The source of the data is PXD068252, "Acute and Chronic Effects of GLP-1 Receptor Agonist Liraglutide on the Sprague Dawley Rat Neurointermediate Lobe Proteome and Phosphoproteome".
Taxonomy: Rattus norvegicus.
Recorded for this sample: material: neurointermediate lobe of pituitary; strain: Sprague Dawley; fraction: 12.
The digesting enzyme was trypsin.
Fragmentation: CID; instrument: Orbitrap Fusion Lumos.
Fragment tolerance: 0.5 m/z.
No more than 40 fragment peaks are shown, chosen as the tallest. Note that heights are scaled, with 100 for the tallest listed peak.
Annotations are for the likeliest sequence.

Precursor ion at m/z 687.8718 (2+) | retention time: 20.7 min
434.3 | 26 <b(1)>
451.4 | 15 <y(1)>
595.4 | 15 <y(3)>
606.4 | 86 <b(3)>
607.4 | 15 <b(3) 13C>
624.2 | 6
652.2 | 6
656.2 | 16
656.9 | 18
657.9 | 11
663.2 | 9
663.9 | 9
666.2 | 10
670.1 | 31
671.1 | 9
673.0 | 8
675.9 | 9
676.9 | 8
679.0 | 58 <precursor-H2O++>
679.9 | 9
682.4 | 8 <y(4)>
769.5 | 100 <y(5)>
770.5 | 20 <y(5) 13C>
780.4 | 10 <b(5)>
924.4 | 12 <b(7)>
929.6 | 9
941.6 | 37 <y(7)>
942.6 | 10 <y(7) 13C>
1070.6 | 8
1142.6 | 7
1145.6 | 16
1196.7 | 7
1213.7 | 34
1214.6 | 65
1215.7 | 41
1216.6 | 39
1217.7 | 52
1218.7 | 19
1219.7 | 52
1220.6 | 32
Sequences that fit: {"(+304.21)-EGDSSGSK(+304.21)": "99%"}
Modifications: a TMTpro tag on the N-terminus and a TMTpro tag on K8 | Formula: C44[13C]14H97N11[15N]4O22 | Matched intensity: 43% | Cleavages seen: 5 of 7 | From protein: Aldehyde oxidase 2 (Aox2, Q5QE78) | Location: 189-196 | Residues whose order the peaks leave open: G2-D3, G6-S7